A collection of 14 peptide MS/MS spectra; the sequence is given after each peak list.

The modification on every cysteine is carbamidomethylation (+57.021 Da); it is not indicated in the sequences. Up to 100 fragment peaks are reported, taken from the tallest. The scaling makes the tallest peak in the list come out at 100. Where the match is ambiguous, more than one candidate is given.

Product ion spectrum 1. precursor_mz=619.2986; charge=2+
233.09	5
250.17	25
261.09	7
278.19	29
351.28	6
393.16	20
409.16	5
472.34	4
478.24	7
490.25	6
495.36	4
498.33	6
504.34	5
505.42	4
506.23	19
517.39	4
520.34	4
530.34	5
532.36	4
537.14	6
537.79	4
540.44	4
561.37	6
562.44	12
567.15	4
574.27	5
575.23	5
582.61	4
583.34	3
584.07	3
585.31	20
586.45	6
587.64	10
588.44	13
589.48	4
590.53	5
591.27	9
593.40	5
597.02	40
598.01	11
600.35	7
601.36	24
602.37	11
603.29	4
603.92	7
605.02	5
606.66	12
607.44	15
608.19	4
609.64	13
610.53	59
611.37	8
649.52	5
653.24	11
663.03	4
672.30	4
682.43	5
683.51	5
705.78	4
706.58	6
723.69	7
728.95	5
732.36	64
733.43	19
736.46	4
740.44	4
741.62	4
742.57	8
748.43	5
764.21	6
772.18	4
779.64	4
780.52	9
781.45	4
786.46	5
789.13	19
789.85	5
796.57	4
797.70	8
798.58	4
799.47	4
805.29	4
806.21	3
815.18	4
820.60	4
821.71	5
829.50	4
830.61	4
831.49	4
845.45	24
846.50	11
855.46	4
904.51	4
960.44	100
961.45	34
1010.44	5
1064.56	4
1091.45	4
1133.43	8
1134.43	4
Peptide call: NYDIFSFGFK
Estimated confidence: very strong
Next best: none
Monoisotopic mass: 1236.5815 Da
Bonds covered: 8 of 9
Measured neutral mass: 1236.583 Da
Peak labels: [(960.44, "y8"), (732.36, "y6"), (610.53, "prec-H2O^2"), (961.45, "y8 M+1"), (278.19, "b2"), (250.17, "a2"), (845.45, "y7"), (585.31, "y5"), (393.16, "b3"), (506.23, "b4"), (733.43, "y6 M+1"), (562.44, "y9^2"), (653.24, "b5"), (846.50, "y7 M+1"), (478.24, "a4"), (261.09, "b2-NH3"), (586.45, "y5 M+1"), (498.33, "y4"), (351.28, "y3"), (1091.45, "b9"), (740.44, "b6")]

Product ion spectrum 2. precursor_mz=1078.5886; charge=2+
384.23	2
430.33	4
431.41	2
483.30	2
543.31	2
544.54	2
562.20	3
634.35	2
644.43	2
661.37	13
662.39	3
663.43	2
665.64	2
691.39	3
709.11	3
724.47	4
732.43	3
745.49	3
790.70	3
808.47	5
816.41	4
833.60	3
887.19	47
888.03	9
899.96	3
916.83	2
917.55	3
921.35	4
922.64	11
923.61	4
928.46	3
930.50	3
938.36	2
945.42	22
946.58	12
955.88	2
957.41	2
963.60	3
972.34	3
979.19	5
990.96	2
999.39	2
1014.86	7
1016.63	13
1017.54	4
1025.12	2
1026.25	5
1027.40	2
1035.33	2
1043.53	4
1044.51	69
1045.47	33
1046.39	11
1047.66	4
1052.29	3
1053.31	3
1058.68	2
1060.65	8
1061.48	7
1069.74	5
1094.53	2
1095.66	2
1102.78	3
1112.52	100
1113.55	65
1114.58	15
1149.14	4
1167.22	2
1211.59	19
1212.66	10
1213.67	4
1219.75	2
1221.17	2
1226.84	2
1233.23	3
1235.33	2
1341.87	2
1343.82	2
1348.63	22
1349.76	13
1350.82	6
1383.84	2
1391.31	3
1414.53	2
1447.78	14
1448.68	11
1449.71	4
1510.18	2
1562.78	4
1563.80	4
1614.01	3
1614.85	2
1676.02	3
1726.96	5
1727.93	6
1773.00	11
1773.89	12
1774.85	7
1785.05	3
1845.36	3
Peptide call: AGALAPLDVHVPAQATTLGPEK
Estimated confidence: very strong
Next best: none
Monoisotopic mass: 2155.1637 Da
Bonds covered: 13 of 21
Measured neutral mass: 2155.163 Da
Peak labels: [(1112.52, "y11"), (1044.51, "b11"), (1113.55, "y11 M+1"), (887.19, "y17^2"), (1045.47, "b11 M+1"), (945.42, "b10"), (1348.63, "y13"), (1211.59, "y12"), (1447.78, "y14"), (1349.76, "y13 M+1"), (1773.89, "y17 M+1"), (946.58, "b10 M+1"), (922.64, "y18^2"), (1773.00, "y17"), (1448.68, "y14 M+1"), (1212.66, "b13"), (1727.93, "b18 M+1"), (808.47, "b9"), (1726.96, "b18"), (1562.78, "y15"), (1563.80, "y15 M+1"), (724.47, "y14^2"), (1213.67, "b13 M+1"), (816.41, "y8"), (745.49, "y7"), (691.39, "b8-H2O"), (917.55, "a10"), (384.23, "b5"), (1094.53, "y11-H2O"), (644.43, "y6"), (543.31, "y5")]

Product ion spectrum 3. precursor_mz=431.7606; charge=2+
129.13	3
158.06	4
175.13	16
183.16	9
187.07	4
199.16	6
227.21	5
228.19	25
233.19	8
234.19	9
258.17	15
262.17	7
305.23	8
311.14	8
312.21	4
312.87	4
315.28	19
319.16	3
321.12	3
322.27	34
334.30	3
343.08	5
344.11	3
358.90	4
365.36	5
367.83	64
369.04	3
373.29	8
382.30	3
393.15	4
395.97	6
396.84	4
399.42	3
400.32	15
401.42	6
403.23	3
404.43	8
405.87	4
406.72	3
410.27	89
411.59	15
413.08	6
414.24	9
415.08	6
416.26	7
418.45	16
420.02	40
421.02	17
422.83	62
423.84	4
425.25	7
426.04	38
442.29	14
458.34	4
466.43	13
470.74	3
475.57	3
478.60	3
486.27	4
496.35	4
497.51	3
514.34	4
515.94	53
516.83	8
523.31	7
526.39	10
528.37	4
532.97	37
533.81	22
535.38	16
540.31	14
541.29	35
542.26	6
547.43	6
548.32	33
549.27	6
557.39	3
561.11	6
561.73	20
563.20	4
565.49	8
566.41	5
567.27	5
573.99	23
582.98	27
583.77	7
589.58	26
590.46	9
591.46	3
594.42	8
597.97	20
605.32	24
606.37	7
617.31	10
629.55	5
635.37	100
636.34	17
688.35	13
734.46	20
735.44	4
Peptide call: GAVSIIFR
Estimated confidence: very strong
Next best: none
Monoisotopic mass: 861.5072 Da
Bonds covered: 5 of 7
Measured neutral mass: 861.507 Da
Peak labels: [(635.37, "y5"), (410.27, "b5-H2O"), (367.83, "y6^2"), (422.83, "prec-H2O^2"), (541.29, "b6"), (322.27, "y2"), (548.32, "y4"), (228.19, "b3"), (734.46, "y6"), (315.28, "b4"), (636.34, "y5 M+1"), (175.13, "y1"), (688.35, "b7"), (523.31, "b6-H2O"), (549.27, "y4 M+1"), (542.26, "b6 M+1"), (735.44, "y6 M+1"), (158.06, "y1-NH3"), (129.13, "b2")]

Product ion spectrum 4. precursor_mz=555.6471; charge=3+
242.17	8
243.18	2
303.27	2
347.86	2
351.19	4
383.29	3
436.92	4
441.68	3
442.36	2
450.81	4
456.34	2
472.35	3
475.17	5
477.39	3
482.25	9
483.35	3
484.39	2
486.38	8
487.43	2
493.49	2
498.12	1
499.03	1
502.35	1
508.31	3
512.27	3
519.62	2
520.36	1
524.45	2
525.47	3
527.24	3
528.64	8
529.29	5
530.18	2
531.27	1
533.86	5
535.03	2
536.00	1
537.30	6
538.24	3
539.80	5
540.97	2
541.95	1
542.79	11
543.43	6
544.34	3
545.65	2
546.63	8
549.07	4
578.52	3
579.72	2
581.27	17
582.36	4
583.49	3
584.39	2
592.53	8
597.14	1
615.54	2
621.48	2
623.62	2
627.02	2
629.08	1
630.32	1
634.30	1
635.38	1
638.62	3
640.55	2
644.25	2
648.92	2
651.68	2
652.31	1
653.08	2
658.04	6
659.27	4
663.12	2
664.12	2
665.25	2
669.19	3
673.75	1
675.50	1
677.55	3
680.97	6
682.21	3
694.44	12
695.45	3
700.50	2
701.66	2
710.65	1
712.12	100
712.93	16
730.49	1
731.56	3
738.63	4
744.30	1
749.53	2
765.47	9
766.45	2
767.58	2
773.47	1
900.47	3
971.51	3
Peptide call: IKEVTESLALVMFGK
Estimated confidence: very strong
Next best: none
Monoisotopic mass: 1663.9219 Da
Bonds covered: 7 of 14
Measured neutral mass: 1663.919 Da
Peak labels: [(712.12, "y13^2"), (581.27, "y5"), (694.44, "y6"), (542.79, "b10^2"), (482.25, "y4"), (765.47, "y7"), (242.17, "b2"), (351.19, "y3"), (582.36, "y5 M+1"), (450.81, "b8^2"), (971.51, "b9"), (900.47, "b8"), (383.29, "y7^2"), (695.45, "y6 M+1"), (700.50, "b6"), (766.45, "y7 M+1")]

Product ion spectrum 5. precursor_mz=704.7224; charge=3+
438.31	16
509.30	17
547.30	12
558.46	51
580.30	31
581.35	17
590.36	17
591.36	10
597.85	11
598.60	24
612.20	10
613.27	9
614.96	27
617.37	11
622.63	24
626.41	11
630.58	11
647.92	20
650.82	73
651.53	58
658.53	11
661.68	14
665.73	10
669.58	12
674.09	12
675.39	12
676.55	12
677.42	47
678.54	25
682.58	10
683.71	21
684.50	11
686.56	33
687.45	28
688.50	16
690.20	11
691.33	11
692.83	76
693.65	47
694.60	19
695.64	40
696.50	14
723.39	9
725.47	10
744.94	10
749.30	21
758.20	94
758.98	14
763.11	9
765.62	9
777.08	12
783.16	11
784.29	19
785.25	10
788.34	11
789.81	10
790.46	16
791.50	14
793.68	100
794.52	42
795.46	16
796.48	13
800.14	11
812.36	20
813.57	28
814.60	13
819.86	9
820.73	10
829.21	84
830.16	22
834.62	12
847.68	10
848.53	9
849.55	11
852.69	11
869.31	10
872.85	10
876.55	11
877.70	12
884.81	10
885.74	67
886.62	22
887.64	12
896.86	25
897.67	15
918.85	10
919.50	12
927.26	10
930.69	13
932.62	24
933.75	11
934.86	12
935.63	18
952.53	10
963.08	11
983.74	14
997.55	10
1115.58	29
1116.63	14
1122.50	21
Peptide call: ENVLAALTGKPVELSSNELK
Estimated confidence: very strong
Next best: none
Monoisotopic mass: 2111.1474 Da
Bonds covered: 12 of 19
Measured neutral mass: 2111.145 Da
Peak labels: [(793.68, "y15^2"), (758.20, "y14^2"), (829.21, "y16^2"), (650.82, "y12^2"), (885.74, "y17^2"), (558.46, "y10^2"), (677.42, "y6"), (580.30, "b6-H2O"), (1115.58, "y10"), (678.54, "y6 M+1"), (622.63, "y11^2"), (812.36, "b8"), (590.36, "y5"), (790.46, "y7"), (1116.63, "y10 M+1"), (919.50, "y8"), (997.55, "b10"), (927.26, "b18^2")]

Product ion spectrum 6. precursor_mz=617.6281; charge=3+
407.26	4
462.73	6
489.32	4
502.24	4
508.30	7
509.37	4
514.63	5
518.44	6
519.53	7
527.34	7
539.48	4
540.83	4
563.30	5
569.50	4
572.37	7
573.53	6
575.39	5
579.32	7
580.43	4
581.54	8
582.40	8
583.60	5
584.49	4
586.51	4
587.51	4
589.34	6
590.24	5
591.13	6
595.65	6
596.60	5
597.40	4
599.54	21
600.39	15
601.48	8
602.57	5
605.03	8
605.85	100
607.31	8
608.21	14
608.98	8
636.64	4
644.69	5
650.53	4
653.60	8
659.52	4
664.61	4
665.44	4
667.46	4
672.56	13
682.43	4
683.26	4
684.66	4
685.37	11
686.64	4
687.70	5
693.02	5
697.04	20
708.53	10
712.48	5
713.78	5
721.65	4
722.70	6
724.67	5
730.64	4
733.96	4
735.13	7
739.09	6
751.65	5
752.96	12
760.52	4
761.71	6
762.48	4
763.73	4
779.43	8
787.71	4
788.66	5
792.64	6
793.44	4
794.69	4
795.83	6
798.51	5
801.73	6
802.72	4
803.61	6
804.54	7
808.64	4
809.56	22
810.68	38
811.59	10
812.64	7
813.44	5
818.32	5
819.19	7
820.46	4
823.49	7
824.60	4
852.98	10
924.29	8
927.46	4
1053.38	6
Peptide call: NTIDQLLETDEATMEK
Estimated confidence: very strong
Next best: none
Monoisotopic mass: 1849.8615 Da
Bonds covered: 8 of 15
Measured neutral mass: 1849.862 Da
Peak labels: [(809.56, "y14-H2O^2"), (672.56, "b12^2"), (752.96, "y13-H2O^2"), (685.37, "b6"), (708.53, "y6"), (852.98, "b15^2"), (924.29, "y8"), (779.43, "b14-H2O^2"), (508.30, "y4"), (579.32, "y5"), (1053.38, "y9"), (798.51, "b7"), (407.26, "y3"), (927.46, "b8")]

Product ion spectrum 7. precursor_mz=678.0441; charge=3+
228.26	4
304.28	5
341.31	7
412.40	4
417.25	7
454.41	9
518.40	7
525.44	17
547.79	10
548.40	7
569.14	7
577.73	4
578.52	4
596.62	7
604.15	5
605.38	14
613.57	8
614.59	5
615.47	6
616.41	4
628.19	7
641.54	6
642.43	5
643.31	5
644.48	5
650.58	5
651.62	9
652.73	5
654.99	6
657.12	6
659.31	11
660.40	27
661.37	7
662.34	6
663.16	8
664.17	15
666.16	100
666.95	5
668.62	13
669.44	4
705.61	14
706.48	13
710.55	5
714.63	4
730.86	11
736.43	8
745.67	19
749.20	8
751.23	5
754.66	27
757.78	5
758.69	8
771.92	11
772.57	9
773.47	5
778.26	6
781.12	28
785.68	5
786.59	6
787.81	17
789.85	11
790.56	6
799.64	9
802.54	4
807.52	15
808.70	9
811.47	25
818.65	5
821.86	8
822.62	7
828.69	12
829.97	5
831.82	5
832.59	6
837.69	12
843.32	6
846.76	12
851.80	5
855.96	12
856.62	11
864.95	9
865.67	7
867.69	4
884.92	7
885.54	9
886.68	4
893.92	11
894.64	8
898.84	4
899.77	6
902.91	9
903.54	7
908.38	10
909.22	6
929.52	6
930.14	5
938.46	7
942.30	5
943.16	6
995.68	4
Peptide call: INLIAPPLYVMTTSTLER
Estimated confidence: very strong
Next best: none
Monoisotopic mass: 2031.1074 Da
Bonds covered: 13 of 17
Measured neutral mass: 2031.110 Da
Peak labels: [(754.66, "y13^2"), (525.44, "b5"), (664.17, "b12^2"), (807.52, "y7"), (605.38, "y5"), (846.76, "y15^2"), (789.85, "y14^2"), (547.79, "b10^2"), (799.64, "b15-H2O^2"), (454.41, "b4"), (864.95, "b16^2"), (341.31, "b3"), (518.40, "y4"), (938.46, "y8"), (417.25, "y3"), (832.59, "b8"), (304.28, "y2"), (995.68, "b9"), (228.26, "b2")]

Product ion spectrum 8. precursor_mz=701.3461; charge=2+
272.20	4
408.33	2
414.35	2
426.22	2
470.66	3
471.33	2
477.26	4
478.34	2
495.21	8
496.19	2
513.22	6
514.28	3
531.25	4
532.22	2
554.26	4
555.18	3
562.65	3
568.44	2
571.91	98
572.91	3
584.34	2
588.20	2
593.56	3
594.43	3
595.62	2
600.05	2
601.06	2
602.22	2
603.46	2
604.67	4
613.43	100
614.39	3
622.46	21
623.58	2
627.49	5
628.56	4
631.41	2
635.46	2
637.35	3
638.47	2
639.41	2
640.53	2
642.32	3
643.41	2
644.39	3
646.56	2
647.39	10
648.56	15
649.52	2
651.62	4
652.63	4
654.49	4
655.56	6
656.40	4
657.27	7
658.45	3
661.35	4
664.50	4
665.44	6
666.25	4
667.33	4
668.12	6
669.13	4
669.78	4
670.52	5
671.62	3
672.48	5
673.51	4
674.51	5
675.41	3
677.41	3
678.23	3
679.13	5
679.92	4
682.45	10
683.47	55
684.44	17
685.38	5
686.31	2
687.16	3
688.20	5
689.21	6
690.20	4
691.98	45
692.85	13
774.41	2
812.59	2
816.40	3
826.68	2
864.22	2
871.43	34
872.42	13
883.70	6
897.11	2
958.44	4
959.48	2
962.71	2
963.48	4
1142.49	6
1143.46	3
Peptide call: ASTPSSPPSSTASPK
Estimated confidence: very strong
Next best: none
Monoisotopic mass: 1400.6783 Da
Bonds covered: 5 of 14
Measured neutral mass: 1400.678 Da
Peak labels: [(613.43, "y13-H2O^2"), (571.91, "y12^2"), (691.98, "prec-H2O^2"), (871.43, "y9"), (622.46, "y13^2"), (872.42, "y9 M+1"), (513.22, "b6-H2O"), (1142.49, "y12"), (531.25, "b6"), (958.44, "y10"), (1143.46, "y12 M+1"), (677.41, "y7"), (514.28, "b6-H2O M+1"), (426.22, "b5-H2O"), (959.48, "y10 M+1"), (532.22, "b6 M+1")]

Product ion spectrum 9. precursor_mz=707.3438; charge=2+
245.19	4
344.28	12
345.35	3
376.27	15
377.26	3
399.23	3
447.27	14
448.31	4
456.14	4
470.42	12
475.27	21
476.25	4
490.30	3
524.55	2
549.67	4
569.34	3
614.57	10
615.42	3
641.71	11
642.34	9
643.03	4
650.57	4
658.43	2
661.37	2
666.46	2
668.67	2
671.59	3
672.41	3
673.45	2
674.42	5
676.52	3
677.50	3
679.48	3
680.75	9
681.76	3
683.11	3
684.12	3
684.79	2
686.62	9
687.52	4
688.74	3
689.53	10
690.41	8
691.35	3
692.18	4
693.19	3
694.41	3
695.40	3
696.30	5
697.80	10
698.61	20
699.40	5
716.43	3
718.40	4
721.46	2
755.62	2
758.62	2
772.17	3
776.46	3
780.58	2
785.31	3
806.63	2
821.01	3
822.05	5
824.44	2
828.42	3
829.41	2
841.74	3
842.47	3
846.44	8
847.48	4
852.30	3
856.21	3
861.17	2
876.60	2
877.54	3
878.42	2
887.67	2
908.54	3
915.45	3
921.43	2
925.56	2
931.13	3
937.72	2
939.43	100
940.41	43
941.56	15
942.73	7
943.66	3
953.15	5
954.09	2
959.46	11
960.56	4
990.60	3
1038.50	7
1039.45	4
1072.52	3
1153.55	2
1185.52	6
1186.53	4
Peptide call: MPFVPSNYFSPK
Estimated confidence: strong
Next best: none
Monoisotopic mass: 1412.6799 Da
Bonds covered: 4 of 11
Measured neutral mass: 1412.673 Da
Peak labels: [(939.43, "y8"), (940.41, "y8 M+1"), (475.27, "b4"), (698.61, "prec-H2O^2"), (376.27, "b3"), (447.27, "a4"), (470.42, "y8^2"), (1038.50, "y9"), (1185.52, "y10"), (1039.45, "y9 M+1"), (476.25, "b4 M+1"), (1186.53, "y10 M+1"), (842.47, "y7"), (377.26, "b3 M+1"), (921.43, "y8-H2O"), (824.44, "y7-H2O"), (1153.55, "b10-NH3")]

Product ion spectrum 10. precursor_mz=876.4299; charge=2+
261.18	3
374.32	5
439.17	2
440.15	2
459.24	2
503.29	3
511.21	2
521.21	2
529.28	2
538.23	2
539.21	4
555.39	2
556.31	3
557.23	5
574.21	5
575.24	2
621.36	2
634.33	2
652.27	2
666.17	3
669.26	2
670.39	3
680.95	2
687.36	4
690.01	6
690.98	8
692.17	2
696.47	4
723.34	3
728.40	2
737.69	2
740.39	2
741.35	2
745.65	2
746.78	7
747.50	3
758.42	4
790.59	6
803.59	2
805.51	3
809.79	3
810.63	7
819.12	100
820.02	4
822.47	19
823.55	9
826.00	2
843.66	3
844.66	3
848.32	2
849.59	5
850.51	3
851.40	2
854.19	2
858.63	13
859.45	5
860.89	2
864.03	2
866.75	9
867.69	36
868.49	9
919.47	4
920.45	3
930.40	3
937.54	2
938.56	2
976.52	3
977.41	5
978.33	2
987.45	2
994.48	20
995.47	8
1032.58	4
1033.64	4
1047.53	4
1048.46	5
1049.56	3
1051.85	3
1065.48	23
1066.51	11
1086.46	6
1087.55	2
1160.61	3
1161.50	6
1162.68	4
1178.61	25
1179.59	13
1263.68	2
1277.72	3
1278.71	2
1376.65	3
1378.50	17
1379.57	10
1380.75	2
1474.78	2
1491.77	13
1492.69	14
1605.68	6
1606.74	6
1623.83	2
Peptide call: DGSTNVLAGDRYEINK
Estimated confidence: very strong
Next best: none
Monoisotopic mass: 1750.8486 Da
Bonds covered: 14 of 15
Measured neutral mass: 1750.845 Da
Peak labels: [(819.12, "y15^2"), (867.69, "prec-H2O^2"), (1178.61, "y10"), (1065.48, "y9"), (994.48, "y8"), (822.47, "y6"), (1378.50, "b13"), (1492.69, "y13"), (1179.59, "y10 M+1"), (1491.77, "b14"), (1066.51, "y9 M+1"), (1379.57, "b13 M+1"), (823.55, "y6 M+1"), (995.47, "y8 M+1"), (1161.50, "y10-NH3"), (1086.46, "b11"), (1605.68, "b15"), (1606.74, "b15 M+1"), (557.23, "b6-NH3"), (977.41, "y8-NH3"), (574.21, "b6"), (1048.46, "y9-NH3"), (374.32, "y3"), (919.47, "y7-H2O"), (1162.68, "y10-NH3 M+1"), (1047.53, "y9-H2O"), (687.36, "b7"), (758.42, "b8"), (696.47, "y12^2"), (930.40, "b10"), (261.18, "y2"), (666.17, "y5"), (1277.72, "y11"), (1160.61, "y10-H2O"), (1049.56, "y9-NH3 M+1"), (556.31, "b6-H2O"), (670.39, "b7-NH3"), (503.29, "y4"), (976.52, "y8-H2O"), (937.54, "y7"), (978.33, "y8-NH3 M+1"), (741.35, "b8-NH3"), (1087.55, "b11 M+1"), (1278.71, "y11 M+1"), (669.26, "b7-H2O"), (575.24, "b6 M+1")]

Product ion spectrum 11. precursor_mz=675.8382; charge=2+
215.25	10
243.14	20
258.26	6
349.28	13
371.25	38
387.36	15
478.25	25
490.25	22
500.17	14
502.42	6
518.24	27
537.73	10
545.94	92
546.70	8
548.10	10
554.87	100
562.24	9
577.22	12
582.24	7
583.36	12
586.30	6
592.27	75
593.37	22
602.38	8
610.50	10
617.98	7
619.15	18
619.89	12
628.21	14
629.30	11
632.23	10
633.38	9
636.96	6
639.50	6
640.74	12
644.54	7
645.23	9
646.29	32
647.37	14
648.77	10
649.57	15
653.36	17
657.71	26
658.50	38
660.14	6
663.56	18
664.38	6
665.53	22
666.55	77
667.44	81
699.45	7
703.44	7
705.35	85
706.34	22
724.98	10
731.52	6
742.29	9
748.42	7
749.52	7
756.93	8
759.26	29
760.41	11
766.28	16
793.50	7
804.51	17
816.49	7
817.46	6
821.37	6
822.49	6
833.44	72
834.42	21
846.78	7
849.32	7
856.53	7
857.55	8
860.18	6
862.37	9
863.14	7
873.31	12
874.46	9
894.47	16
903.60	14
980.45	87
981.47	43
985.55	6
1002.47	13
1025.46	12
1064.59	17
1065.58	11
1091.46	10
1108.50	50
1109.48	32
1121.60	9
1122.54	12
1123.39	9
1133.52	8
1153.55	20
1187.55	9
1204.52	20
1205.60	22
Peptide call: IEQFQLNEMAK
Estimated confidence: very strong
Next best: none
Monoisotopic mass: 1349.6649 Da
Bonds covered: 9 of 10
Measured neutral mass: 1349.662 Da
Peak labels: [(554.87, "y9^2"), (980.45, "y8"), (705.35, "y6"), (666.55, "prec-H2O^2"), (592.27, "y5"), (833.44, "y7"), (1108.50, "y9"), (981.47, "y8 M+1"), (371.25, "b3"), (646.29, "b5"), (1109.48, "y9 M+1"), (518.24, "b4"), (478.25, "y4"), (490.25, "a4"), (706.34, "y6 M+1"), (593.37, "y5 M+1"), (834.42, "y7 M+1"), (243.14, "b2"), (1204.52, "b10"), (628.21, "b5-H2O"), (647.37, "b5 M+1"), (500.17, "b4-H2O"), (349.28, "y3"), (1002.47, "b8"), (1187.55, "b10-NH3"), (742.29, "b6-NH3"), (1133.52, "b9"), (856.53, "b7-NH3"), (985.55, "b8-NH3")]

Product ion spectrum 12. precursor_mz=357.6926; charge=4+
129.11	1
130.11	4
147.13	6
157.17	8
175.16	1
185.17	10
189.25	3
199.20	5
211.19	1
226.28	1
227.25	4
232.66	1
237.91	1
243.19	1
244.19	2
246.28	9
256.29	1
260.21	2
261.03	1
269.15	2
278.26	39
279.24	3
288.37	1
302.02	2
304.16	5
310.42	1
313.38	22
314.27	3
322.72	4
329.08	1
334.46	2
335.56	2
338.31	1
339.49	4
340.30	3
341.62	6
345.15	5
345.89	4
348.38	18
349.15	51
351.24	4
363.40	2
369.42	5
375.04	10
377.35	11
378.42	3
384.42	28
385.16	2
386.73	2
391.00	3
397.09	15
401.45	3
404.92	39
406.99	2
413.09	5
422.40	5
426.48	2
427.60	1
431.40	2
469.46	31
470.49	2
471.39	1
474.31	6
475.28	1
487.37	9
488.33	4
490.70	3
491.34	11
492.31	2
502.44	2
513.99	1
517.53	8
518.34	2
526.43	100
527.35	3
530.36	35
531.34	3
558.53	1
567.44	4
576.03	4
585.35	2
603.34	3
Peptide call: KLHNAMLENVMK
Estimated confidence: very strong
Next best: none
Monoisotopic mass: 1426.7425 Da
Bonds covered: 6 of 11
Measured neutral mass: 1426.741 Da
Peak labels: [(526.43, "b9^2"), (278.26, "y2"), (404.92, "b7^2"), (469.46, "b8^2"), (384.42, "b10^3"), (313.38, "b8^3"), (348.38, "b6^2"), (377.35, "y3"), (491.34, "y4"), (246.28, "y4^2"), (517.53, "b9-H2O^2"), (147.13, "y1"), (378.42, "y3 M+1"), (492.31, "y4 M+1")]

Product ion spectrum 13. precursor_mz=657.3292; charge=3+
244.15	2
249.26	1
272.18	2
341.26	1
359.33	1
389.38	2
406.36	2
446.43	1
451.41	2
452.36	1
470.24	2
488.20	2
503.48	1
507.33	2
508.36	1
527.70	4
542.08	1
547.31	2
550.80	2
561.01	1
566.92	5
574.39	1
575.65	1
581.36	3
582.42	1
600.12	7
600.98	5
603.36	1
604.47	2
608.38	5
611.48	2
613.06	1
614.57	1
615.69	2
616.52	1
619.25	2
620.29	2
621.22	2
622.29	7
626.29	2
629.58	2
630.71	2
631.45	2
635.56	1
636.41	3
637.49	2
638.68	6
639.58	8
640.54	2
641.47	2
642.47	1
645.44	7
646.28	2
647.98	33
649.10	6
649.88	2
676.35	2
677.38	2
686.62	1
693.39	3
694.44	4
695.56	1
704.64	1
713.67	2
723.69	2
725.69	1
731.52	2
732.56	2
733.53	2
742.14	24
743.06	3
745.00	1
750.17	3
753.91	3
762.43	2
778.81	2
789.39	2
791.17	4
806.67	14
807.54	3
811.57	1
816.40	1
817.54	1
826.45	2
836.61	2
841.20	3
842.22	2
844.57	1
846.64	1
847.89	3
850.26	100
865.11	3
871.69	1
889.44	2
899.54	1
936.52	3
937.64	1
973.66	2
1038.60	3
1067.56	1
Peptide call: DGVSEGQFQQVLQHELR
Estimated confidence: very strong
Next best: none
Monoisotopic mass: 1968.9654 Da
Bonds covered: 4 of 16
Measured neutral mass: 1968.966 Da
Peak labels: [(850.26, "y14^2"), (742.14, "y12^2"), (806.67, "y13^2"), (713.67, "y11^2"), (272.18, "b3")]

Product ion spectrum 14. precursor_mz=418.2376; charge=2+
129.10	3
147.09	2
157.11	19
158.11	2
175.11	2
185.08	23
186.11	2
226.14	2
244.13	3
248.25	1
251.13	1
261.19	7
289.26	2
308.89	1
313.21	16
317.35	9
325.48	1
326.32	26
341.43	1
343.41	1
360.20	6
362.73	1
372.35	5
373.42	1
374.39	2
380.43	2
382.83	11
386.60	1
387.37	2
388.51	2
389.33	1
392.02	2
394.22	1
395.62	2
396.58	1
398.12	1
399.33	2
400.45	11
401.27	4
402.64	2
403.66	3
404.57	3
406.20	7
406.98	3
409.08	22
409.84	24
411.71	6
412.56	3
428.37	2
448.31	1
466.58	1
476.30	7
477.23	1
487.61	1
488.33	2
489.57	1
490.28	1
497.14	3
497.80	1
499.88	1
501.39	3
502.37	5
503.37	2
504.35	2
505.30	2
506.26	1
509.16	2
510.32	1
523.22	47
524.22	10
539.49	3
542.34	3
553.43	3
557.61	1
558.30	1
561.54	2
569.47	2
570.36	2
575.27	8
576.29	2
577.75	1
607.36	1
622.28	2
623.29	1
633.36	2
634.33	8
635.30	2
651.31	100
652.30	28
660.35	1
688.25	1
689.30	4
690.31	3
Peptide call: ALQYVNK
Estimated confidence: very strong
Next best: none
Monoisotopic mass: 834.4600 Da
Bonds covered: 6 of 6
Measured neutral mass: 834.461 Da
Peak labels: [(651.31, "y5"), (523.22, "y4"), (652.30, "y5 M+1"), (326.32, "y5^2"), (185.08, "b2"), (409.08, "prec-H2O^2"), (157.11, "a2"), (313.21, "b3"), (382.83, "y6^2"), (524.22, "y4 M+1"), (575.27, "b5"), (634.33, "y5-NH3"), (261.19, "y2"), (476.30, "b4"), (360.20, "y3"), (689.30, "b6"), (129.10, "y1-H2O"), (244.13, "y2-NH3"), (147.09, "y1"), (576.29, "b5 M+1"), (635.30, "y5-NH3 M+1"), (477.23, "b4 M+1")]

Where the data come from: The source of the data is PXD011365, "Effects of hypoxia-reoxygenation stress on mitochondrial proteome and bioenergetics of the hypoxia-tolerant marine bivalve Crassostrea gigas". Biological source: Magallana gigas. For digestion, trypsin was used. The fragment scans are low resolution (about ±0.5 m/z).